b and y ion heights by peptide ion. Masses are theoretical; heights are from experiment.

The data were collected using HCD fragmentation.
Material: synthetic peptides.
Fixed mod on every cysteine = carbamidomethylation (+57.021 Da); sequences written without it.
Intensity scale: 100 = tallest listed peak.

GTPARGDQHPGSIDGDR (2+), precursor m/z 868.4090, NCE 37
175.119 66 y1
347.167 100 y3
655.316 59 b7
783.374 11 b8
816.385 55 y8
920.433 25 b9
1081.502 30 y10
1253.551 14 y12
1389.651 42 b14
1561.699 24 b16

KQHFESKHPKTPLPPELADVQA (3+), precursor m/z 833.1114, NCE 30
218.114 100 y2
257.161 23 b2
317.182 18 y3
394.220 29 b3
503.246 16 y5
511.762 12 b8++
541.288 13 b4
670.331 15 b5
723.386 20 b12++
779.928 61 b13++
885.458 18 b7
939.478 24 y9
941.502 35 b16++
1022.517 23 b8
1033.563 23 b18++
1091.076 46 b19++
1140.610 23 b20++

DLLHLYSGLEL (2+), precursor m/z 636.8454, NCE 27
132.102 80 y1
229.118 8 b2
261.145 43 y2
342.202 1 b3
374.229 5 y3
378.208 1 b6++
421.724 1 b7++
431.250 2 y4
450.235 12 b8++
479.261 18 b4
506.777 21 b9++
518.282 5 y5
571.298 15 b10++
592.345 32 b5
681.345 1 y6
755.409 31 b6
794.429 1 y7
842.441 16 b7
899.462 75 b8
931.488 1 y8
1012.546 100 b9
1044.572 2 y9
1141.589 53 b10

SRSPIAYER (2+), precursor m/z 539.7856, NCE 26
175.119 100 y1
244.140 33 b2
304.162 7 y2
331.172 22 b3
374.703 5 y6++
418.219 14 y7++
538.262 15 y4
541.309 21 b5
612.346 23 b6
748.399 46 y6
775.410 27 b7
835.431 76 y7
904.452 76 b8

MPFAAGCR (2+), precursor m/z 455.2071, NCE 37
175.119 15 y1
229.101 3 b2
335.150 1 y2
376.169 11 b3
389.687 7 y7++
392.171 13 y3
447.206 1 b4
463.208 34 y4
534.245 97 y5
681.314 100 y6
778.366 45 y7

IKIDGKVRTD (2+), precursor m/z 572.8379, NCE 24
134.045 4 y1
235.092 3 y2
242.186 55 b2
338.193 3 y6++
355.270 21 b3
391.194 6 y3
452.248 48 y8++
455.795 10 b8++
470.297 21 b4
490.262 7 y4
506.319 7 b9++
516.296 63 y9++
618.357 4 y5
655.414 7 b6
675.378 37 y6
790.405 52 y7
903.489 100 y8
1031.584 3 y9

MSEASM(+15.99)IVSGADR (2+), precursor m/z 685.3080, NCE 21
175.119 12 y1
219.080 19 b2
290.146 18 y2
348.122 22 b3
361.183 6 y3
418.204 40 y4
419.159 25 b4
476.232 7 y9++
505.237 100 y5
511.750 8 y10++
576.272 30 y11++
604.305 77 y6
619.788 23 y12++
717.389 44 y7
766.311 24 b7
864.424 21 y8
865.379 40 b8
951.456 64 y9
1022.494 37 y10
1151.536 19 y11
1238.568 14 y12

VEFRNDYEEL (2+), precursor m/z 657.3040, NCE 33
132.102 42 y1
229.118 20 b2
261.145 12 y2
381.182 6 b6++
532.288 7 b4
761.358 100 b6
924.421 47 b7
1053.464 100 b8
1085.490 24 y8
1182.506 32 b9
1214.532 12 y9

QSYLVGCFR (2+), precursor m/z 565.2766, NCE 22
175.119 2 y1
216.098 12 b2
319.658 1 y5++
322.187 3 y2
376.200 3 y6++
379.161 9 b3
457.731 3 y7++
482.218 4 y3
492.245 8 b4
539.240 100 y4
591.314 5 b5
638.308 50 y5
751.392 22 y6
914.455 21 y7
1001.487 6 y8

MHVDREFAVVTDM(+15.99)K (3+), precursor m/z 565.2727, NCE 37
147.113 52 y1
269.107 100 b2
294.148 66 y2
368.175 12 b3
384.677 13 b6++
458.211 22 b7++
493.729 40 b8++
510.223 15 y4
543.263 22 b9++
609.291 15 y5
639.303 3 b5
663.822 5 y11++
713.356 10 y12++
768.346 4 b6
915.414 5 b7
926.465 13 y8
986.451 34 b8
1085.520 18 b9

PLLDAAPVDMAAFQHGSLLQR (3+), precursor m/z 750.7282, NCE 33
175.119 22 y1
211.144 98 b2
303.178 5 y2
324.228 21 b3
405.733 9 y7++
416.262 5 y3
439.255 40 b4
510.292 15 b5
529.346 5 y4
543.296 8 y9++
578.815 8 y10++
581.329 14 b6
614.333 10 y11++
616.378 6 y5
673.399 48 y6
679.854 14 y12++
737.367 14 y13++
786.901 6 y14++
810.458 39 y7
835.428 100 y15++
870.946 26 y16++
892.477 13 b9
906.465 18 y17++
938.517 26 y8
963.978 19 y18++
1020.520 24 y19++
1077.062 5 y20++
1085.585 28 y9
1156.622 29 y10
1227.659 21 y11
1358.700 8 y12
1473.727 11 y13
1669.848 9 y15